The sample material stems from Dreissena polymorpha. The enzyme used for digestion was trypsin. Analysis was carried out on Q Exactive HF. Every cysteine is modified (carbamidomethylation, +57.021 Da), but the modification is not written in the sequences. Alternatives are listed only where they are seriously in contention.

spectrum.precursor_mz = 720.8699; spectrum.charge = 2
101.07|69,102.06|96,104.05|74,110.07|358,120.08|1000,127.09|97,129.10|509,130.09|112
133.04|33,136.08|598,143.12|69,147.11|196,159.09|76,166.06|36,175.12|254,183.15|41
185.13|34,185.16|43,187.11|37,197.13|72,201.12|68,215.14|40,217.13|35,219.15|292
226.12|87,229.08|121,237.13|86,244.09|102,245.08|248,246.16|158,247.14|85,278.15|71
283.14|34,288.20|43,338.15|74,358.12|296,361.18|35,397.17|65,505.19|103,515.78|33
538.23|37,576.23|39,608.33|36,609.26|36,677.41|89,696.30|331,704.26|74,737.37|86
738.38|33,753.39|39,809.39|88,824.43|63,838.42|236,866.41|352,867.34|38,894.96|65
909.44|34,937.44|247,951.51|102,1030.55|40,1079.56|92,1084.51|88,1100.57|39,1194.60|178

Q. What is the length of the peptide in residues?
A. The peptide has 11 residues.

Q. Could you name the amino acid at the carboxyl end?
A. R = arginine.

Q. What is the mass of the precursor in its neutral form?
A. Take the m/z, subtract 1.00728, multiply what remains by 2, and you get 1439.725 Da.

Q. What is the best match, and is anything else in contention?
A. {"FVDQLTNWYVR": "almost certain, 99%"}

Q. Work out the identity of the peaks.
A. 175.12 -> y1, 737.37 -> y5, 838.42 -> y6, 951.51 -> y7, 1079.56 -> y8, 1194.60 -> y9, 247.14 -> b2, 219.15 -> a2, 101.07 -> imm Q, 120.08 -> imm F, 136.08 -> imm Y, 159.09 -> imm W

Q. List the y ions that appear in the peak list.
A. y1, y5, y6, y7, y8 and y9.

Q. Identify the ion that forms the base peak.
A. The peak at m/z 120.08 is the ion imm F, which here means the immonium ion of phenylalanine.